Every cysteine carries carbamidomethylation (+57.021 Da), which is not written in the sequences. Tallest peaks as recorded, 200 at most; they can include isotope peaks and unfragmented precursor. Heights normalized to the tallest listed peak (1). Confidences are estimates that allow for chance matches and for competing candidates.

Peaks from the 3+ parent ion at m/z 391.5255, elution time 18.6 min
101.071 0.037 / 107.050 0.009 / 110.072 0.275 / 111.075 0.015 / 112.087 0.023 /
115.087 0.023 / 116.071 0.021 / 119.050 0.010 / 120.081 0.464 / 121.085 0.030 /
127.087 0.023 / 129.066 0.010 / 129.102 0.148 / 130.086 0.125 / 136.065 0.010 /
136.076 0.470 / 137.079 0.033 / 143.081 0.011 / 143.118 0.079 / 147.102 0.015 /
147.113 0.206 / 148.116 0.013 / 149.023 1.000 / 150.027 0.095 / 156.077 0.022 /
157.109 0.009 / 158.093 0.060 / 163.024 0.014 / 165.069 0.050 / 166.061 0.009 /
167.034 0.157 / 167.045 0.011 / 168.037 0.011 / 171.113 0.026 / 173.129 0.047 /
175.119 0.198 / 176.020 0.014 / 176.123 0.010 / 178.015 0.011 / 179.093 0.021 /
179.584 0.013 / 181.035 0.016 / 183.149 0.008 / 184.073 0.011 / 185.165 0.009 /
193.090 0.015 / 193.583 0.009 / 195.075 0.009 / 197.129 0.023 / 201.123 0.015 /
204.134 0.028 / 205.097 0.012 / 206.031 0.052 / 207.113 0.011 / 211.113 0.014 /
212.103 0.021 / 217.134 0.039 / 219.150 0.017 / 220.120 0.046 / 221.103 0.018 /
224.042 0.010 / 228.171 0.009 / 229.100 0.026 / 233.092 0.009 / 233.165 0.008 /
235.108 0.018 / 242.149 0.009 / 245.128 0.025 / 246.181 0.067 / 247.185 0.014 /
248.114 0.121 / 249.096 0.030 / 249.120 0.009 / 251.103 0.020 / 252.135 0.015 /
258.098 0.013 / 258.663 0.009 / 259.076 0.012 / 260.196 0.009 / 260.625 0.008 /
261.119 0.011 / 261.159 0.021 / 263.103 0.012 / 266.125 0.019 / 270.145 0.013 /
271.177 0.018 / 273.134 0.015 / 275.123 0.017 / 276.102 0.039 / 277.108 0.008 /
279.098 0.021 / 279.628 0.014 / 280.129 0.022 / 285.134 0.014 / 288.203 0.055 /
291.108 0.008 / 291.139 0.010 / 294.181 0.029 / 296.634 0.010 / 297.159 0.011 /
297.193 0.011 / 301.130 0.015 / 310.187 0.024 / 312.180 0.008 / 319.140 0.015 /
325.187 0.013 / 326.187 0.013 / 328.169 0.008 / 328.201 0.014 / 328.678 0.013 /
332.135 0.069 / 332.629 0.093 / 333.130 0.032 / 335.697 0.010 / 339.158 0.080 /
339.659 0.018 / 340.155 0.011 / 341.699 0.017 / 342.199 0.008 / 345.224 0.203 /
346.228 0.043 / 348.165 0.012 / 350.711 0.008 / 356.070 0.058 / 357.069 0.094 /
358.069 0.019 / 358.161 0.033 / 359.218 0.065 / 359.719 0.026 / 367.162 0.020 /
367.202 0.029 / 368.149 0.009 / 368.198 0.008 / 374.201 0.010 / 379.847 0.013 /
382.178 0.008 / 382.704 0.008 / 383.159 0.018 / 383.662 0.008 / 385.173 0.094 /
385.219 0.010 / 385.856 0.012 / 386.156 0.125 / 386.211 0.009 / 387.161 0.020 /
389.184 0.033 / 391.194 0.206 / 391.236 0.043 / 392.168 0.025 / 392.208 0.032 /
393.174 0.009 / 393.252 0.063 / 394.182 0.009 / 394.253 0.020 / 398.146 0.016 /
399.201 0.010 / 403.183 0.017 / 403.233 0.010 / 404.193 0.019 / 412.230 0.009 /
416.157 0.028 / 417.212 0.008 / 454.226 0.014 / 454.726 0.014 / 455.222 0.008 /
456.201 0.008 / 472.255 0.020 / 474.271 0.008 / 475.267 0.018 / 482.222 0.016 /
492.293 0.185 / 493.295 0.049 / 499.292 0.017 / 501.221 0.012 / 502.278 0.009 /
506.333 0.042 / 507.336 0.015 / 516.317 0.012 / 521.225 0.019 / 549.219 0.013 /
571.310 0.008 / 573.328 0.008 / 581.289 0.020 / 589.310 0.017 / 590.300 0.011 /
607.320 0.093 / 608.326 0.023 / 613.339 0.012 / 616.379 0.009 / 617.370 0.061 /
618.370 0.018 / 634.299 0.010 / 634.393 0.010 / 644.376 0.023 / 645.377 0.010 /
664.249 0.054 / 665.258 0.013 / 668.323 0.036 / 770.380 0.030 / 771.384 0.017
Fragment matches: y1 175.119; y2 288.203; y3 345.224; y4 492.293; y5 607.320; y6 770.380; y7²⁺ 454.226; b2 266.125; b3 403.183; y1-H2O 157.109; y1-NH3 158.093; y2-NH3 271.177; y3-NH3 328.201; y4-NH3 475.267; y5-H2O 589.310; b2-H2O 248.114; b2-NH3 249.096; b3-H2O 385.173; b3-NH3 386.156; b3-H2O²⁺ 193.090; b3-NH3²⁺ 193.583; b4-NH3 549.219; b5-NH3 664.249; b5-H2O²⁺ 332.135; b5-NH3²⁺ 332.629; a1 101.071; int GL-CO 143.118; int GL 171.113; int FG 205.097; int DF-CO 235.108; int YD-CO 251.103; int DF 263.103; int HY-CO 273.134; int HH 275.123; int YD 279.098; int HY 301.130; int HYD 416.157; imm H 110.072; imm R-NH3 112.087; imm F 120.081; imm Y 136.076; imm H 13C 111.075; imm F 13C 121.085; imm Y 13C 137.079; y1 13C 176.123; b2-H2O 13C 249.120; b5-NH3²⁺ 13C 333.130; y3 13C 346.228; b3-NH3 13C 387.161; y7²⁺ 13C 454.726; y4 13C 493.295; y5 13C 608.326; b5-NH3 13C 665.258; y6 13C 771.384
Top hit: QHHYDFGLR (prob. 0.99)
Molecular formula: C53H73N17O14 | Theoretical neutral mass: 1171.5523 Da | Neutral mass: 1171.555 Da

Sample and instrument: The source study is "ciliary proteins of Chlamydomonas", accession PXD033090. Species sampled: Chlamydomonas reinhardtii. Sample details: strain: 21gr (CC-1690, mt+); genotype: wild type; material: cilia. Proteins were subjected to digestion with trypsin. Instrument used: Q Exactive HF. Fragmentation used: HCD.